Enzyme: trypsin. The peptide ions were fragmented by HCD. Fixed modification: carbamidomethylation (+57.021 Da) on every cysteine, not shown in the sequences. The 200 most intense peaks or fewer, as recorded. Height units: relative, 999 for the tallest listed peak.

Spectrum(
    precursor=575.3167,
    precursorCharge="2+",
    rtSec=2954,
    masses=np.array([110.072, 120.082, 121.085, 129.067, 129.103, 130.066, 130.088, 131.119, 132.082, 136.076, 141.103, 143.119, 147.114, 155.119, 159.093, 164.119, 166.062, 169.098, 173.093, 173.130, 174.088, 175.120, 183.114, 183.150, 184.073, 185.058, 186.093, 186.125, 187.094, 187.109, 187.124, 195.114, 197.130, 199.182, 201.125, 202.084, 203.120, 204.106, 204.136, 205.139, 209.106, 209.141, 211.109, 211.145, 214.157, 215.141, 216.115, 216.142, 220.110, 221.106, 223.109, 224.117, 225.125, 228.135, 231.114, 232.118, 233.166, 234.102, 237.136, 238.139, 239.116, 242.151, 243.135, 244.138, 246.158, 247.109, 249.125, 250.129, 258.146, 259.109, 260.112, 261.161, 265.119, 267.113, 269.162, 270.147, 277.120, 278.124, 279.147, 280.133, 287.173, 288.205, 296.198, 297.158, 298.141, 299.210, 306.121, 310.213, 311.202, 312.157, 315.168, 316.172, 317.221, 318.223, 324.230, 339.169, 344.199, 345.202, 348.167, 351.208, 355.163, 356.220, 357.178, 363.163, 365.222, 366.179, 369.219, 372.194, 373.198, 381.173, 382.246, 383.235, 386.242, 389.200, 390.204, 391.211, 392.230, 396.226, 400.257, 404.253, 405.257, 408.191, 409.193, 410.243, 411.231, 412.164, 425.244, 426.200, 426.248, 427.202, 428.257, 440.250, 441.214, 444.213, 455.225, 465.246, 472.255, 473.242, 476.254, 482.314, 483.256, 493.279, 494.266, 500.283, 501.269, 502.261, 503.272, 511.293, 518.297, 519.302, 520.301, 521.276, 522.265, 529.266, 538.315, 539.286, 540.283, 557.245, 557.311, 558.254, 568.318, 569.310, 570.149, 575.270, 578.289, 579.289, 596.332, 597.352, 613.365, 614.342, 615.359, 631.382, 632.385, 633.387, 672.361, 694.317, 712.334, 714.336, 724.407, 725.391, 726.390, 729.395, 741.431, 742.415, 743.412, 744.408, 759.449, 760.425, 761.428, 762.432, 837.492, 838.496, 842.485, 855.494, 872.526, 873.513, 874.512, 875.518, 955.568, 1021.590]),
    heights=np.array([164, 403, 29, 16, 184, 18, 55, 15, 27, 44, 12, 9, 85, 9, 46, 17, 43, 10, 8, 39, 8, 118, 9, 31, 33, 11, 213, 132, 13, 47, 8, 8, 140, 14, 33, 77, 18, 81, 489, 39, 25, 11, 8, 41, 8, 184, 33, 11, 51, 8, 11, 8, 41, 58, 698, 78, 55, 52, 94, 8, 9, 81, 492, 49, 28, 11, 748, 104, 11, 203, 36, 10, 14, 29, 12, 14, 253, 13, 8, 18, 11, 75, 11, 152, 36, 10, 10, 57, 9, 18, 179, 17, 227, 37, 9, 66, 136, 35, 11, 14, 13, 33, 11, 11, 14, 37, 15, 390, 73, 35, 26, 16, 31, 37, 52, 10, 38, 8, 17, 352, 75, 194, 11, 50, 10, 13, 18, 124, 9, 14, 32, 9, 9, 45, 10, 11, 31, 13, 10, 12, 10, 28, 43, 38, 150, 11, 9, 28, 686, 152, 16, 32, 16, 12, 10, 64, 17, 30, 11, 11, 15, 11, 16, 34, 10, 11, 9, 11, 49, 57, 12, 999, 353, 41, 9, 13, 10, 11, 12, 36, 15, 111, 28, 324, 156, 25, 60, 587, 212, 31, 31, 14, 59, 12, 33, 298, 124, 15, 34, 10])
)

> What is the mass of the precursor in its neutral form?
Neutral mass = 2 × (m/z − 1.00728) = 1148.619 Da.

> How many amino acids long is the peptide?
It contains 10 residues.

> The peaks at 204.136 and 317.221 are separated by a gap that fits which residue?
Spacing 113.085 -> leucine or isoleucine (L/I), residue mass 113.084.

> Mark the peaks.
147.114 y1+, 204.136 y2+, 317.221 y3+, 404.253 y4+, 518.297 y5+, 631.382 y6+, 760.425 y7+, 873.513 y8+, 277.120 b2+, 390.204 b3+, 129.103 y1-H2O+, 130.088 y1-NH3+, 186.125 y2-H2O+, 187.109 y2-NH3+, 299.210 y3-H2O+, 386.242 y4-H2O+, 500.283 y5-H2O+, 501.269 y5-NH3+, 613.365 y6-H2O+, 742.415 y7-H2O+, 855.494 y8-H2O+, 428.257 y8-H2O++, 259.109 b2-H2O+, 372.194 b3-H2O+, 249.125 a2+, 173.130 int. SL-CO, 174.088 int. NS-CO, 183.114 int. SL-H2O, 184.073 int. NS-H2O, 201.125 int. SL, 202.084 int. NS, 215.141 int. LQ(+0.98)-CO, 228.135 int. IN, 233.166 int. FL-CO, 243.135 int. LQ(+0.98), 258.146 int. SLG, 261.161 int. FL, 297.158 int. INS-H2O, 315.168 int. INS, 356.220 int. LQ(+0.98)I, 357.178 int. Q(+0.98)IN, 444.213 int. Q(+0.98)INS, 120.082 immonium F, 121.085 immonium F M+1, 205.139 y2+ M+1, 216.142 int. LQ(+0.98)-CO M+1, 244.138 int. LQ(+0.98) M+1, 250.129 a2+ M+1, 260.112 b2-H2O+ M+1, 278.124 b2+ M+1, 316.172 int. INS M+1, 318.223 y3+ M+1, 373.198 b3-H2O+ M+1, 391.211 b3+ M+1, 405.257 y4+ M+1, 519.302 y5+ M+1, 520.301 y5+ M+2, 632.385 y6+ M+1, 633.387 y6+ M+2, 743.412 y7-H2O+ M+1, 761.428 y7+ M+1, 762.432 y7+ M+2, 874.512 y8+ M+1, 875.518 y8+ M+2

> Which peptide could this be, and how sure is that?
EFLQ(+0.98)INSLGK
Certainty: 0.98

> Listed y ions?
y1, y2, y3, y4, y5, y6, y7 and y8.

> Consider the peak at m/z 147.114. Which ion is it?
m/z 147.114, ion y1+, the last residue (K), charge 1+.